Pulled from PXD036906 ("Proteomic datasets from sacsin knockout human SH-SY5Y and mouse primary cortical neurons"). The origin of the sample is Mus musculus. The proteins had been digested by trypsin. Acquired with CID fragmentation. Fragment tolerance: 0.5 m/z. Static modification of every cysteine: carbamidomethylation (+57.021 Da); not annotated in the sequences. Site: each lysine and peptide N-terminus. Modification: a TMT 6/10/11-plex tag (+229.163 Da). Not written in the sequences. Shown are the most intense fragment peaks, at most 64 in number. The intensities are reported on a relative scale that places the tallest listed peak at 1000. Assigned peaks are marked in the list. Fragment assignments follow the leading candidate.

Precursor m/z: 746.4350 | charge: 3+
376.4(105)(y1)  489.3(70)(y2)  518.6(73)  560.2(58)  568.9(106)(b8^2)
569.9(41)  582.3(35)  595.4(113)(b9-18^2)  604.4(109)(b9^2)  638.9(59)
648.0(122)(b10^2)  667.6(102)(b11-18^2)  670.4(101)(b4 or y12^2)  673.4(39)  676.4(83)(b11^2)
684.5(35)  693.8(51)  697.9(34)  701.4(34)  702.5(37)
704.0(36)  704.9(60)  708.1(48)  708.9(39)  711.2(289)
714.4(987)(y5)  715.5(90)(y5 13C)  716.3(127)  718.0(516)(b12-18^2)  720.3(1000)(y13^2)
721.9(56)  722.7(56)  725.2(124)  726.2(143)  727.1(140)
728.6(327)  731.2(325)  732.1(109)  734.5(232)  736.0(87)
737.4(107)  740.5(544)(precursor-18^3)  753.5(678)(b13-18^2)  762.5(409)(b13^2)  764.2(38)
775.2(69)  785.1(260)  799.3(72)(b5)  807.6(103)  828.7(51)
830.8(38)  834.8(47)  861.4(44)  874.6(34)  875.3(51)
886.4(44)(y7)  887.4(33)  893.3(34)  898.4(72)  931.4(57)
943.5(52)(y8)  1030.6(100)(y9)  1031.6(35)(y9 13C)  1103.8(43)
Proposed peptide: LVLDEVHTASGTAPGALK
ID confidence: confident, 99%
Modifications: only the fixed ones; Formula: C94[13C]8H171N23[15N]2O30; Mass error: -0.0 ppm; Bond coverage: 8 of 17; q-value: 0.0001; Taxon: Mus musculus; Order not shown by the fragments: L1-E5, V6-T8, T12-A13, P14-A16